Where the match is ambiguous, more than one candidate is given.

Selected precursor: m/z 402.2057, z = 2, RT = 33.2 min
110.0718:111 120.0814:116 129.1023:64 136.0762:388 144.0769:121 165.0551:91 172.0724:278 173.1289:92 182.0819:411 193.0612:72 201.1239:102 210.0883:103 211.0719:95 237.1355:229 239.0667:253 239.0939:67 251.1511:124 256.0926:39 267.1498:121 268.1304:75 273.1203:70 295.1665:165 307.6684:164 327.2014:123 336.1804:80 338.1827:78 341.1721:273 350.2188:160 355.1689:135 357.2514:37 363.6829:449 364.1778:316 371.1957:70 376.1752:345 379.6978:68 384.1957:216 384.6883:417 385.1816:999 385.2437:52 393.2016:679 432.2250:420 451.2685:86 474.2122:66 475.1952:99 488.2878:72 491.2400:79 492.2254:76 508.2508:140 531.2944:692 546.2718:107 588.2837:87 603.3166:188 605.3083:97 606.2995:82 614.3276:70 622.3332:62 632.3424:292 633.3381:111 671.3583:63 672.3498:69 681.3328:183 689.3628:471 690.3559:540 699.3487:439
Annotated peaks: 110.0718 = imm(H); 136.0762 = imm(Y); 144.0769 = a2; 172.0724 = b2; 182.0819 = y1; 256.0926 = b3-NH3; 273.1203 = b3; 295.1665 = y2; 307.6684 = y5-H2O++; 336.1804 = y6-H2O++; 338.1827 = int TVH; 350.2188 = int VHL; 393.2016 = parent-H2O++; 432.2250 = y3; 451.2685 = int TVHL; 491.2400 = b5-H2O; 492.2254 = b5-NH3; 531.2944 = y4; 605.3083 = b6-NH3; 614.3276 = y5-H2O; 622.3332 = b6; 632.3424 = y5; 671.3583 = y6-H2O; 689.3628 = y6
Proposed sequence: NGTVHLY (0.99)
Error: -0.6 ppm; Matched intensity: 41%; Cleavages seen: 6 of 6; Protein match: Suppressor of cytokine signaling 2 (SOCS2, O14508); Location: 145-151; Protein's organism: Homo sapiens; Measured neutral mass: 802.397 Da; Residues the ladder does not order: none

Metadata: Source species: Homo sapiens. The fragments were produced by HCD.